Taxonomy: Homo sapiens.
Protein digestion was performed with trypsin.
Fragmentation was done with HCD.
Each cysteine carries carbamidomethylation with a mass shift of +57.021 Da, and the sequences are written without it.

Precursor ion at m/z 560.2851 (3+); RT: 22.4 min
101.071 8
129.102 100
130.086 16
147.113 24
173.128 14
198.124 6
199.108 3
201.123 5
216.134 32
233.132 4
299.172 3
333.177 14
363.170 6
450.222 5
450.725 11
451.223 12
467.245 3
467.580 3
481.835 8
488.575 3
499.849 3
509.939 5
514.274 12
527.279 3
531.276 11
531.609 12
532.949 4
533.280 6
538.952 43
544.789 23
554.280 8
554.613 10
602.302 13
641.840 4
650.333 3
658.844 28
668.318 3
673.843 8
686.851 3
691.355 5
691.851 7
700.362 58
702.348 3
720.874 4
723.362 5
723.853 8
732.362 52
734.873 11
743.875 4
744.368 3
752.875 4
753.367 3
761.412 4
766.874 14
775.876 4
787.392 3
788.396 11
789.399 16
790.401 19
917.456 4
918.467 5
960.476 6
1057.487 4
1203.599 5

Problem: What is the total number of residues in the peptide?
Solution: Residues: 14.

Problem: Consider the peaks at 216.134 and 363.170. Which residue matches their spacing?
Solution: The distance between the peaks is 147.036, which fits the residue mass of methionine (M) with oxidation, 147.035.

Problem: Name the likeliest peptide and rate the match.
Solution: SKM(+15.99)IDKNLREDGEK
Probability: 0.99
Alternatives: -

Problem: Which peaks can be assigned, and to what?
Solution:
- y1-H2O, 129.102
- y1-NH3, 130.086
- y1, 147.113
- b2-H2O, 198.124
- b2-NH3, 199.108
- b2, 216.134
- b3-CH4SO, 299.172
- y3, 333.177
- b3, 363.170
- y12+++, 488.575
- b5-CH4SO, 527.279
- y13+++, 531.276
- y13+++ isotope, 531.609
- parent-CH4SO+++, 538.952
- y9++, 544.789
- parent-H2O+++, 554.280
- parent-NH3+++, 554.613
- y10++, 602.302
- y11-NH3++, 650.333
- y11++, 658.844
- b11++, 673.843
- y12-CH4SO++, 700.362
- b12++, 702.348
- y12-H2O++, 723.362
- y12-NH3++, 723.853
- y12++, 732.362
- b13++, 766.874
- y8, 960.476
- y10, 1203.599